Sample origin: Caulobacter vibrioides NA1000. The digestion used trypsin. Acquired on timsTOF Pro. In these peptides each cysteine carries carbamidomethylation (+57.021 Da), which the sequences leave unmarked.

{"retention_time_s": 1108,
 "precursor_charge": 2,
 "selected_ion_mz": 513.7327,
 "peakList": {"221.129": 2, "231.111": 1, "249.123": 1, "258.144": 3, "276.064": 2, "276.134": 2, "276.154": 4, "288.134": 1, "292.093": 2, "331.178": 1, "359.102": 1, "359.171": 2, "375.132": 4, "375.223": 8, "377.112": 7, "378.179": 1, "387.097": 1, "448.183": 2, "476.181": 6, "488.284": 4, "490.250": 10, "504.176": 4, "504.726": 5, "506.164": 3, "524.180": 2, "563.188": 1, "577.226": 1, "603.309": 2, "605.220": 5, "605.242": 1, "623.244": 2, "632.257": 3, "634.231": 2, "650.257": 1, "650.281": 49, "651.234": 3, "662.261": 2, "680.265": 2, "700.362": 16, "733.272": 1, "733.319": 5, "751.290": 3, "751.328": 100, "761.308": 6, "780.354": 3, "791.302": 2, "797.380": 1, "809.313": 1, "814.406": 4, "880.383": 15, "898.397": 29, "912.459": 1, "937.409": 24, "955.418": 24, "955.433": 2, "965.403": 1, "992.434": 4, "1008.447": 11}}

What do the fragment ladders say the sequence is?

For precursor m/z 513.7327 and charge 2+: neutral mass 1025.451 Da.

y series, reading in from the C-terminus, initial value water plus a proton (19.018):
y2 276.154: +257.136 = maybe A + W, or E + K, or R + T; order not shown
y3 375.223: +99.069 = V
y4 490.250: +115.027 = D
y5 650.281: +160.031 = C(+57.02)
y6 751.328: +101.047 = T
y7 898.397: +147.069 = F
y8 955.418: +57.021 = G
Beyond the last y ion, up to the whole peptide (MH+): 71.04 = A

Reading, N- to C-terminus: AGFTCDV<257.136> (unresolved stretches are given as masses).

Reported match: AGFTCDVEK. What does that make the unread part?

257.136 Da is EK, whose residues add up to 257.138.
Peptide mass: 1025.449 Da (calculated).

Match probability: 99%
Matched peaks:
221.13 → int FT-CO
231.11 → int FT-H2O
249.12 → int FT
258.14 → y2-H2O
276.06 → int CD
276.13 → b3
276.15 → y2
359.10 → int TCD-H2O
359.17 → b4-H2O
375.13 → int CDV
375.22 → y3
377.11 → int TCD
476.18 → int TCDV
490.25 → y4
504.18 → int CDVE
504.73 → parent-H2O++
524.18 → int FTCD
634.23 → b6-H2O
650.28 → y5
733.32 → y6-H2O
751.33 → y6
880.38 → y7-H2O
898.40 → y7
937.41 → y8-H2O
955.42 → y8
Probably co-isolated: DPNPDALER, 2+, precursor 513.75. Ions: y4 488.28, y5 603.31, y6 700.36, y7 814.41